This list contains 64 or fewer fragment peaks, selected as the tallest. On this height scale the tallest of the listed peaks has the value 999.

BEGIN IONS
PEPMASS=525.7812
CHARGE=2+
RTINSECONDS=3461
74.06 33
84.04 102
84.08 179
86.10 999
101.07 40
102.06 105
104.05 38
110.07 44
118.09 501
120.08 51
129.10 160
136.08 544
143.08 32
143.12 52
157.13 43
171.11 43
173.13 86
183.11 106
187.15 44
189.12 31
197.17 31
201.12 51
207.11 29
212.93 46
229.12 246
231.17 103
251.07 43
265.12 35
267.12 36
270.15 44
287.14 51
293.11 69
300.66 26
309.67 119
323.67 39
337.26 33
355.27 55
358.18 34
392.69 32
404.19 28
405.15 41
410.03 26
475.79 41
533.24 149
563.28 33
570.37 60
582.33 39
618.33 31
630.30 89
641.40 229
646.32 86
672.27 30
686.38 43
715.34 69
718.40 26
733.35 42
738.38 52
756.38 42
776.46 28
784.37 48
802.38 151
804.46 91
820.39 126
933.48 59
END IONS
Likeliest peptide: KM(ox)QEISSLV 0.99
Modified residues: oxidation on M2; Formula: C44H79N11O16S; Theoretical neutral mass: 1049.5427 Da; Measured neutral mass: 1049.548 Da
Ion assignments: 84.04 (immonium E-H2O); 84.08 (immonium K-NH3); 86.10 (immonium L/I); 101.07 (immonium Q); 102.06 (immonium E); 104.05 (immonium M); 118.09 (y(1)); 173.13 (int(IS-CO)); 183.11 (int(IS-H2O)); 201.12 (int(IS)); 231.17 (y(2)); 267.12 (b(4) 2+); 323.67 (b(5) 2+); 358.18 (b(6)-H2O 2+); 404.19 (b(3)); 405.15 (int(M(ox)QE)); 533.24 (b(4)); 582.33 (b(5)-CH4SO); 618.33 (a(5)); 646.32 (b(5)); 715.34 (b(6)-H2O); 733.35 (b(6)); 756.38 (b(7)-CH4SO); 802.38 (b(7)-H2O); 820.39 (b(7)); 933.48 (b(8))

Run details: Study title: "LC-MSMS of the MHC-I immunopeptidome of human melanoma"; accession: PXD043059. The sample analysed here came from Homo sapiens. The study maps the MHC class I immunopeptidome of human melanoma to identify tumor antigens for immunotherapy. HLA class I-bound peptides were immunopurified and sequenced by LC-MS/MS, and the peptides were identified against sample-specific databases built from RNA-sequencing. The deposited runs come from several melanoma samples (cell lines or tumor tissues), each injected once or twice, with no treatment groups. Conditions of this sample: extract: MHC class I immunoprecipitated peptides. No protease was added before measurement. Note that the instrument was orbitrap.